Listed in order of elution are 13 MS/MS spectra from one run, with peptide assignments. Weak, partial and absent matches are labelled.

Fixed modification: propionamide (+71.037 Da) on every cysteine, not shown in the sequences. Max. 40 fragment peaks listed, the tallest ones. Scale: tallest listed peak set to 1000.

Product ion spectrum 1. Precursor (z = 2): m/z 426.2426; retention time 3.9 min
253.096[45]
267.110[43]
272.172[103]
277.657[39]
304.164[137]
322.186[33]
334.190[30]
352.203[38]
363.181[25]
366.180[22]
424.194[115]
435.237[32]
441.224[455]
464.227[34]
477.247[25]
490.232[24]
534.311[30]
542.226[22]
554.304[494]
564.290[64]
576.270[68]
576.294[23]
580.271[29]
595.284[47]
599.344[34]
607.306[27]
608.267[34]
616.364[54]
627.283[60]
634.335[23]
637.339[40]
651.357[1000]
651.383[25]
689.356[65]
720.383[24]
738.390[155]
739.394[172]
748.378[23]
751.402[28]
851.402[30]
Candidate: LSPLHER [95%]
Formula: C37H62N12O11
Monoisotopic mass: 850.4661 Da
Error: +5.3 ppm
Share of listed intensity explained: 67%
Fragment matches: 267.110 (internal HE), 277.657 (y4²⁺), 304.164 (y2), 424.194 (y3-NH3), 435.237 (internal SPLH), 441.224 (y3), 477.247 (internal PLHE), 554.304 (y4), 634.335 (y5-NH3), 651.357 (y5), 720.383 (y6-H2O), 738.390 (y6)

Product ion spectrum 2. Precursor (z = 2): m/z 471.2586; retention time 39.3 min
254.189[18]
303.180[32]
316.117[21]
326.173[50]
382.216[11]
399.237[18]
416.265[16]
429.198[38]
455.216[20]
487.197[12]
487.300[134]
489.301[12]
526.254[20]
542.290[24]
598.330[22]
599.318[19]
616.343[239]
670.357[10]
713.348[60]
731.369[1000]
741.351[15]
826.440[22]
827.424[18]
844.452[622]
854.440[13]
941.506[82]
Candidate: DLPEPSKR [35%]; or something else [65%]
Fragment matches: 326.173 (b3), 455.216 (b4), 487.300 (y4), 598.330 (y5-H2O), 599.318 (y5-NH3), 616.343 (y5), 941.506 (precursor)

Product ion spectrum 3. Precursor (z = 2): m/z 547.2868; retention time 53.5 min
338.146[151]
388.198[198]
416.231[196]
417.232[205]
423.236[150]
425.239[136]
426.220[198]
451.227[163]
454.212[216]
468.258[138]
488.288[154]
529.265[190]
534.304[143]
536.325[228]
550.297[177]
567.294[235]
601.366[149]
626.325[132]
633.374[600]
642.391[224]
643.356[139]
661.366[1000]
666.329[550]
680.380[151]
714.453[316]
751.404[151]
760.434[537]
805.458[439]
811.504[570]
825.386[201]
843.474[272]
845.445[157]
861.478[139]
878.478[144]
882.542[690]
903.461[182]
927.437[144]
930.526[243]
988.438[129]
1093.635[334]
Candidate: no confident match

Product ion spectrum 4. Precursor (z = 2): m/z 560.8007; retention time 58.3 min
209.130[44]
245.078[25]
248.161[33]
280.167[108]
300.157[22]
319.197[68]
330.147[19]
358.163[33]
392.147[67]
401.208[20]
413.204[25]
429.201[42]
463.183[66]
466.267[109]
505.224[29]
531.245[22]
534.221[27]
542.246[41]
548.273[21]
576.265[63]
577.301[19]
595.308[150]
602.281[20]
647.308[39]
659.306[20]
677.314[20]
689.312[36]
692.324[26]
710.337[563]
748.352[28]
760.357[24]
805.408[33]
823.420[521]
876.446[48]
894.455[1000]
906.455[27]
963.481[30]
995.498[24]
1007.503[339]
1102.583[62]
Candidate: no reliable match

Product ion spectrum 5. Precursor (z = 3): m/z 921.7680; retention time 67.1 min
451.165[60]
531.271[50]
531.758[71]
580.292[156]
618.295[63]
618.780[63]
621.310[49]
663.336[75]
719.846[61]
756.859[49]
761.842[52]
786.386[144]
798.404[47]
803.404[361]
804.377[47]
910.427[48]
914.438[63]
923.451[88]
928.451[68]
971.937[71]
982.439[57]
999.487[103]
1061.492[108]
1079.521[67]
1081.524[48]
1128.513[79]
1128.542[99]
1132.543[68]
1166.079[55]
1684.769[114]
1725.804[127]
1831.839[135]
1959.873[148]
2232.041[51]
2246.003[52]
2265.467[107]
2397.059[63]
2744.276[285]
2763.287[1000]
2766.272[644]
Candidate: none found

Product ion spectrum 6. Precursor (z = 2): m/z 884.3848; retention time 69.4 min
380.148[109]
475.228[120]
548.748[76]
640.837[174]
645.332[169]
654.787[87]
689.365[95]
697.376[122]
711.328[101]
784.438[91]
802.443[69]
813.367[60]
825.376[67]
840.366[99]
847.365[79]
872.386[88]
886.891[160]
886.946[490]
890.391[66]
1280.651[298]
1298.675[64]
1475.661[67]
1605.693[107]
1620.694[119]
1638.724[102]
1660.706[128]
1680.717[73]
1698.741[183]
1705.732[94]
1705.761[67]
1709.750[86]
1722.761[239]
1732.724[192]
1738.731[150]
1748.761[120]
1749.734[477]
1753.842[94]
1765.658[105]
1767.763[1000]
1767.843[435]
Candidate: no confident match

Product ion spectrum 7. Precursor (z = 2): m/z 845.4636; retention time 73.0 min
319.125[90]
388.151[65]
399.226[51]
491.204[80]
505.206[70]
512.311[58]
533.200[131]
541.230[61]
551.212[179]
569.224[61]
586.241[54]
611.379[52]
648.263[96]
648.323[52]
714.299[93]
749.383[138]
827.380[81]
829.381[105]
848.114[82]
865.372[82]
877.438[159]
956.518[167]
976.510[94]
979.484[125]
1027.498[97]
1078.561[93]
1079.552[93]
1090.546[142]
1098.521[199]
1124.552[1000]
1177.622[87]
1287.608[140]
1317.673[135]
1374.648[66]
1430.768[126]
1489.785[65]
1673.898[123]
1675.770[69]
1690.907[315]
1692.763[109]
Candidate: no peptide assigned

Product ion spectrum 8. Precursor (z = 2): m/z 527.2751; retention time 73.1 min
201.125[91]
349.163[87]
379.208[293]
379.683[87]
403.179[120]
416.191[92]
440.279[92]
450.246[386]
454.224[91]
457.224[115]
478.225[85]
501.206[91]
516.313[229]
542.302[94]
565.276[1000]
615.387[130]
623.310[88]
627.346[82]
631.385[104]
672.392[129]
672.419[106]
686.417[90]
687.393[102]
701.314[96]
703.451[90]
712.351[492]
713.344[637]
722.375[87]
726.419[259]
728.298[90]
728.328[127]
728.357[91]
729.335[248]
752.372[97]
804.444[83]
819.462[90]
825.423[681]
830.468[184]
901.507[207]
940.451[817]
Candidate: IDLFDFQR [95%]
Formula: C49H72N12O14
Monoisotopic mass: 1052.5291 Da
Error: +6.2 ppm
Share of listed intensity explained: 42%
Fragment matches: 201.125 (a2), 450.246 (y3), 565.276 (y4), 712.351 (y5), 825.423 (y6), 940.451 (y7)

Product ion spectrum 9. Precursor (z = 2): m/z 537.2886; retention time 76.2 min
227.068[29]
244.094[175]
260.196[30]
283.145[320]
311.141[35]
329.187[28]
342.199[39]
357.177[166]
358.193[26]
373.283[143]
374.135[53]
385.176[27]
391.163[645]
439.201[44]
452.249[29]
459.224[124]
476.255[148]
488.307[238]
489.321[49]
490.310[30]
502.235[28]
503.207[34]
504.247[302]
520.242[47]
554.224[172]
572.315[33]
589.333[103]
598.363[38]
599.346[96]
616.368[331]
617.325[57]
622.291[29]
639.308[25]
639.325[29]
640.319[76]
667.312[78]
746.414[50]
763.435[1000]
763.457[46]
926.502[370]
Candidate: FYFQDLIK [98%]
Formula: C54H76N10O13
Monoisotopic mass: 1072.5593 Da
Error: +3.1 ppm
Share of listed intensity explained: 78%
Fragment matches: 244.094 (internal QD), 260.196 (y2), 283.145 (a2), 311.141 (b2), 357.177 (internal QDL), 373.283 (y3), 391.163 (internal FQD), 439.201 (internal YFQ), 488.307 (y4), 504.247 (internal FQDL), 554.224 (internal YFQD), 598.363 (y5-H2O), 599.346 (y5-NH3), 616.368 (y5), 746.414 (y6-NH3), 763.435 (y6), 926.502 (y7)

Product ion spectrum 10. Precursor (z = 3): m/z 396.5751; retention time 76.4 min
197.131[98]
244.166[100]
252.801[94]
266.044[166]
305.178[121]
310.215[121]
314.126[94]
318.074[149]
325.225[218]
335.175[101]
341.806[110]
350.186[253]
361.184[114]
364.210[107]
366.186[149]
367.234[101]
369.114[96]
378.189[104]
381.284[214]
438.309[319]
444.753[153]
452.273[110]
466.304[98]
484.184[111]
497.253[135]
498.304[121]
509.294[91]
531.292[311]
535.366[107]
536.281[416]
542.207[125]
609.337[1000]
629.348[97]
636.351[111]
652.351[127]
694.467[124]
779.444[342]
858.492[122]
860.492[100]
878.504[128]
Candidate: none found

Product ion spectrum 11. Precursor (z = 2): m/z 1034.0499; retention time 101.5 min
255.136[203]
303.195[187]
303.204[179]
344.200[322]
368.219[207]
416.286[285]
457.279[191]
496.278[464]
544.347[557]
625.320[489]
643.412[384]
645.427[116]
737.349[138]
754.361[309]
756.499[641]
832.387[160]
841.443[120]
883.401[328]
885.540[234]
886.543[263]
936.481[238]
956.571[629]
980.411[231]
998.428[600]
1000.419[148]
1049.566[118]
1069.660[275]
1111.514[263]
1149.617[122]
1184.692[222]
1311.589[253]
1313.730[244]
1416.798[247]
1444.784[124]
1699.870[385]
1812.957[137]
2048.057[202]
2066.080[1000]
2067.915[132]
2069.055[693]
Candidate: unidentified

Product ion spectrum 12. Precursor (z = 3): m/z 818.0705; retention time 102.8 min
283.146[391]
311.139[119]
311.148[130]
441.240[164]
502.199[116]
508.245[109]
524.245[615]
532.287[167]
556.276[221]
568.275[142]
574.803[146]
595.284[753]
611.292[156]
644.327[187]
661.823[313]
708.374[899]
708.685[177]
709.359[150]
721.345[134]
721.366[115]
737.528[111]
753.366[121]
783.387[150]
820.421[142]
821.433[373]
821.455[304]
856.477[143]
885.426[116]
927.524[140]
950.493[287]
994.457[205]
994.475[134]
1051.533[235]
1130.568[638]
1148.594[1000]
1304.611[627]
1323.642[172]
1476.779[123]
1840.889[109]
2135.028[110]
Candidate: no confident match

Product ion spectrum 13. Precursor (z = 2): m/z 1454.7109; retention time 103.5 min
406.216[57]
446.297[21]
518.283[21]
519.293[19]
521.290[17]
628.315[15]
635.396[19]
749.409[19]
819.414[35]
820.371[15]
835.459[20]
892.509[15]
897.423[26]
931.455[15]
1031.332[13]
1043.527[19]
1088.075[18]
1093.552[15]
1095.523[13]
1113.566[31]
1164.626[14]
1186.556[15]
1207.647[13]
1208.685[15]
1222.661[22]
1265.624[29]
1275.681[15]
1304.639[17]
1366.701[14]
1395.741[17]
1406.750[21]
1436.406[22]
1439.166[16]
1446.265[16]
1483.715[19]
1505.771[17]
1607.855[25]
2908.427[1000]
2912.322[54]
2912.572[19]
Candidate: DPPVILYDEATSSLDSITEETILGAMK [60%]; or LEMARAGTHQVSMETQESSSTLTVASR picked at isotope +1 [10%]; or something else [30%]
Different peptides fit this precursor.
Fragment matches (top candidate): 406.216 (y4), 519.293 (y5), 1095.523 (b10-H2O), 1113.566 (b10), 1483.715 (b14-H2O), 2908.427 (precursor)

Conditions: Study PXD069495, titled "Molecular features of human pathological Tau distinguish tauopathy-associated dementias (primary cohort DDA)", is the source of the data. The sample analysed here came from Homo sapiens. The protein sample was treated with trypsin for digestion. Spectra were acquired on timsTOF Pro.